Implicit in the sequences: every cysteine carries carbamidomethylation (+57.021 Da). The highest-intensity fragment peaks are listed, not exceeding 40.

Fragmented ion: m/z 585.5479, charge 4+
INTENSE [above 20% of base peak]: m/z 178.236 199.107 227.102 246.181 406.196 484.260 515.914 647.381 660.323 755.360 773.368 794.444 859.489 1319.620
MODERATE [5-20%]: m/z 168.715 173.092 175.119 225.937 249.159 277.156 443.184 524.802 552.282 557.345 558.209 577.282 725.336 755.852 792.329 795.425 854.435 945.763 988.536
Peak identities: 199.11 -> PE-CO internal, 227.10 -> PE internal, 246.18 -> y2, 249.16 -> IY-CO internal, 277.16 -> IY internal, 406.20 -> IYE internal, 515.91 -> y13^3+, 552.28 -> y9^2+, 647.38 -> b5, 660.32 -> y11^2+, 773.37 -> y13^2+, 794.44 -> b6, 859.49 -> y7, 988.54 -> y8, 1319.62 -> y11
Call: IKIYEFPETDDEEENKLVK (very likely, 90%)
Mods: none; Precursor error: +1.9 ppm; Cleavages seen: 7 of 18; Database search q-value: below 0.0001; Source protein: Septin-7 (Septin7, O55131)

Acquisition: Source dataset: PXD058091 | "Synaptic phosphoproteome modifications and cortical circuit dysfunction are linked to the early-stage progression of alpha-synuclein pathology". Sample: Mus musculus. Recorded for this sample: strain: C57; material: sensorimotor cortex homogenate; treatment: alpha-synuclein preformed fibrils; time: 3 months post-injection; extract: phosphopeptide enrichment (PolyMAC). The protein sample was treated with trypsin for digestion. Setup: Orbitrap Fusion Lumos, HCD.